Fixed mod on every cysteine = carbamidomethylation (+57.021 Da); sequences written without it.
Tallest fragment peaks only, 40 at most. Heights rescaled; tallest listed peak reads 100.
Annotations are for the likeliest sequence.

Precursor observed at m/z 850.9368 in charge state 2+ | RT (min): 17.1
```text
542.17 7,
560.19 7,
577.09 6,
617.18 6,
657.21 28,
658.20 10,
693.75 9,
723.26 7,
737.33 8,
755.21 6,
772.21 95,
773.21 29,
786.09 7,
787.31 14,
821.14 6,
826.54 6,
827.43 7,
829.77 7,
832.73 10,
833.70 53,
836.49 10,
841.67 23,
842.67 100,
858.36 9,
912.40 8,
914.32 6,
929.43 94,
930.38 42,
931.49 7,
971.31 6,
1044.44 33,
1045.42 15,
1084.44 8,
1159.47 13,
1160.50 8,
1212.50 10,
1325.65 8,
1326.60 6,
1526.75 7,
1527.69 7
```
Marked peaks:
y5: 617.18
y7: 787.31
y8: 858.36
y9: 929.43
y10: 1044.44
y11: 1159.47
y13(2+): 693.75
y14(2+): 737.33
b5: 542.17
b6: 657.21
b7: 772.21
b9: 914.32
b10: 971.31
b11: 1084.44
b12: 1212.50
b13: 1325.65
b15: 1526.75
y9-NH3: 912.40
b7-NH3: 755.21
prec-H2O(2+): 841.67
prec-NH3(2+): 842.67
b6+i: 658.20
b7+i: 773.21
y9+i: 930.38
y10+i: 1045.42
y11+i: 1160.50
b13+i: 1326.60
b15+i: 1527.69
Best match: INSARDDAAGLQISNR
How sure: 0.99
Not ruled out: none
Chemical formula: C68H117N25O26 | Calculated mass: 1699.8602 Da | Share of listed intensity explained: 82% | Cleavages seen: 12 of 15 | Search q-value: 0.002 | From protein: Flagellin B (flaB, P0C6C4) | Position in protein: 38-53 | Neutral mass: 1699.859 Da | Order not fixed by the main ion series: I1-N2, A4-R5, S14-N15

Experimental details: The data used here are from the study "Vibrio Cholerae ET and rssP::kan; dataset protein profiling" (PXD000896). Sampled organism(s): Vibrio cholerae. The digestion used trypsin. The spectra were recorded on LTQ Orbitrap Velos. Fragment masses are of low resolution, good to about 0.5 m/z.